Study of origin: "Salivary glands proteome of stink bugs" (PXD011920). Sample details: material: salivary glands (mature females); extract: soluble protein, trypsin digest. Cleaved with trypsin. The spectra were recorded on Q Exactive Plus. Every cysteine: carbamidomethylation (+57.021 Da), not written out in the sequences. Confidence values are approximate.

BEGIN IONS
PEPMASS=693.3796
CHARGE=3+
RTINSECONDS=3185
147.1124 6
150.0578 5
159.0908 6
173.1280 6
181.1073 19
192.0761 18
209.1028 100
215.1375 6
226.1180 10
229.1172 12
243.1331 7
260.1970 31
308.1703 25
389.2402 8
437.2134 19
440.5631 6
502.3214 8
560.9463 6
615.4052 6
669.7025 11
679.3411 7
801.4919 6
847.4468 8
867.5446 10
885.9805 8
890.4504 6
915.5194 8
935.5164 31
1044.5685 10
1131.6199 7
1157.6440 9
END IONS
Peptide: AHVELENKLENWLLELK (99%)
Molecular formula: C95H152N24O28
Monoisotopic mass: 2077.1208 Da
Mass error: -1.8 ppm
Share of listed intensity explained: 81%
Bonds covered: 14 of 16
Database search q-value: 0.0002
Measured neutral mass: 2077.117 Da
What each peak is: 147.1124 [y1], 159.0908 [Imm-W], 181.1073 [a2], 209.1028 [b2], 215.1375 [internal EL-CO], 229.1172 [internal VE], 243.1331 [internal EL], 260.1970 [y2], 308.1703 [b3], 389.2402 [y3], 437.2134 [b4], 502.3214 [y4], 615.4052 [y5], 669.7025 [y16 3+], 679.3411 [b6], 801.4919 [y6], 885.9805 [y14 2+], 915.5194 [y7], 935.5164 [y15 2+], 1044.5685 [y8], 1157.6440 [y9]